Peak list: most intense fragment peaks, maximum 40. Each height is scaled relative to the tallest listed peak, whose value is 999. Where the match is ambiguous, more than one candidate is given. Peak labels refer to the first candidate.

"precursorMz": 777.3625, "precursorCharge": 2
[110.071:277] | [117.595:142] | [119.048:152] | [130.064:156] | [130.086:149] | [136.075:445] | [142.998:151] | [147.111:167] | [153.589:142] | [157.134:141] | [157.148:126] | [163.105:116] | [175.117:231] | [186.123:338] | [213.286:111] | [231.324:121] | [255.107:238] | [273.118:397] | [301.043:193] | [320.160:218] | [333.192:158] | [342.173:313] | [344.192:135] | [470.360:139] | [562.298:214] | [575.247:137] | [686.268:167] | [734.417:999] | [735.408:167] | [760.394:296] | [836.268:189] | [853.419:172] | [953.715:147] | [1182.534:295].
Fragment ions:
| m/z | ion |
|---|---|
| 147.111 | y1 +K |
| 333.192 | y2 +W |
| 562.298 | y4 +TQ |
| 853.419 | y6 +YQ |
| 1182.534 | y9 +EEA |
| 273.118 | b3 +GTN |
| 130.086 | y1-17 |
| 255.107 | b3-18 |
| 136.075 | immonium Y |
Match: GTNVEEAYQTQWK
Reliability: 99%
Modified residues: none | Elemental formula: C68H100N18O24 | Theoretical neutral mass: 1552.7158 Da | Precursor mass error: -3.4 ppm | Intensity explained: 30% | Cleavages seen: 6 of 12 | From protein: DUF262 domain-containing protein (NITMOv2_3340, A0A0K2GFJ8) | Neutral mass: 1552.710 Da | Stretches of unproven order: G1-N3, E5-A7, Y8-Q9, T10-Q11

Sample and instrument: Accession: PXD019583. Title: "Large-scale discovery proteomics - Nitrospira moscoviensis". The sample derives from Nitrospira moscoviensis. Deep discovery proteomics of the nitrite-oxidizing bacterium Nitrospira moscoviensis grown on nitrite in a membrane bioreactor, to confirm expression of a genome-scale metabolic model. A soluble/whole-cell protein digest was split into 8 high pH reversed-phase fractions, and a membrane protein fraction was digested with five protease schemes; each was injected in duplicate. Experimental condition: run type: fraction series; strain: M-1; genome: NZ_CP011801.1; material: cells; medium: NOB mineral salts medium with nitrite; setting: membrane bioreactor, steady state; extract: soluble protein fraction, high pH reversed-phase fractionated; fraction: high pH fraction 8. Protease used: trypsin. Spectrometer: Q Exactive.